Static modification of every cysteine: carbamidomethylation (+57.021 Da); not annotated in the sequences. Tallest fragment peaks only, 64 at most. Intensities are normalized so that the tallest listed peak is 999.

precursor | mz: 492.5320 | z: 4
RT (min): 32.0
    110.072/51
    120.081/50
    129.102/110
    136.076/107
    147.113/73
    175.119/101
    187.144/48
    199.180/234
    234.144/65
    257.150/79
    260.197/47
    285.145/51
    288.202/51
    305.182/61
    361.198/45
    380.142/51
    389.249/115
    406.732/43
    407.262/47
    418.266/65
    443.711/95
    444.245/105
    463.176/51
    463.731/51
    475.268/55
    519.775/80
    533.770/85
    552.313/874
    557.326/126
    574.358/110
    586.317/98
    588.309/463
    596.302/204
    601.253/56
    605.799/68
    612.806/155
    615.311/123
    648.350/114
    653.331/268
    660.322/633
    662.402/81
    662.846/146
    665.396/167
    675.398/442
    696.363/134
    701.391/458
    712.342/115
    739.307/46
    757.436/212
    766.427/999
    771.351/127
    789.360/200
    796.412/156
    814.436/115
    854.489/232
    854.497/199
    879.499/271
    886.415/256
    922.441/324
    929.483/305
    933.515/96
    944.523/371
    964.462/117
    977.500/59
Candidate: LLINGRPIDYHTGVIASK (prob. 0.90)
Modified residues: none
Formula: C89H147N25O25
Theoretical neutral mass: 1966.1000 Da
Mass error: -0.6 ppm
Bonds covered: 8 of 17
Protein: Dihydrolipoyl dehydrogenase (CHLRE_01g016514v5, A0A2K3E5S1)
Position in protein: 308-325
Observed mass: 1966.099 Da
Explained peaks: 147.113 -> y1 | 234.144 -> y2 | 305.182 -> y3 | 418.266 -> y4 | 574.358 -> y6 | 675.398 -> y7 | 406.732 -> y8 2+ | 814.436 -> y15 2+ | 129.102 -> y1-H2O | 557.326 -> y6-NH3 | 766.427 -> b14-H2O 2+ | 199.180 -> a2 | 110.072 -> imm H | 136.076 -> imm Y

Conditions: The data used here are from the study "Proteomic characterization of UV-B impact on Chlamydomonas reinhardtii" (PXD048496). Biological source: Chlamydomonas reinhardtii. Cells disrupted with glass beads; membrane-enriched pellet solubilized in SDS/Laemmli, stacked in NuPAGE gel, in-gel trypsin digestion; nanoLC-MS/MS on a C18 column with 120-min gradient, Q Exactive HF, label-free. Conditions of this sample: material: cells, membrane-enriched pellet; treatment: UV-B; time: 16 h; medium: High Salt Medium. Protease for the digest: trypsin. Source instrument: Q Exactive HF.